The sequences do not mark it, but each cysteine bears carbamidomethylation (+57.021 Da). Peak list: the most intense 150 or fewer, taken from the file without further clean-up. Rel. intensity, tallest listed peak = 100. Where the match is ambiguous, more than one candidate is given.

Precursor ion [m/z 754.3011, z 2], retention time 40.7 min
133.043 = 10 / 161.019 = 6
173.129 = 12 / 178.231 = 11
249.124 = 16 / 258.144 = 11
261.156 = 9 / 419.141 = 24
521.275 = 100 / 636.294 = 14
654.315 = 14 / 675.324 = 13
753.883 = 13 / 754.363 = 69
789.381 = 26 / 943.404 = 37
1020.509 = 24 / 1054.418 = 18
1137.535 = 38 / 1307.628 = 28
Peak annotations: 133.043 C(cam) immonium, 249.124 a2, 261.156 y2, 419.141 b3-H2O, 521.275 y4, 636.294 y5, 943.404 y7, 1054.418 y8-NH3
Call: EFCQCFDPYNK 90%
PTMs: only the fixed ones | Elemental formula: C66H90N16O21S2 | Theoretical neutral mass: 1506.5908 Da | Precursor error: -2.1 ppm | Matched intensity: 46% | Protein match: Ubiquitin carboxyl-terminal hydrolase (Uch-L5, Q9XZ61) | Position in protein: 114-124 | Neutral mass: 1506.588 Da

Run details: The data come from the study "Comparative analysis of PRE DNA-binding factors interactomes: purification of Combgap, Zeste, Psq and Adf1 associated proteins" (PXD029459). The sample material stems from Drosophila melanogaster. Sample details: strain: S2 cells; material: nuclear extract; extract: immunoprecipitation eluate. Enzyme used for proteolysis: trypsin. These spectra were measured on Orbitrap Fusion Lumos.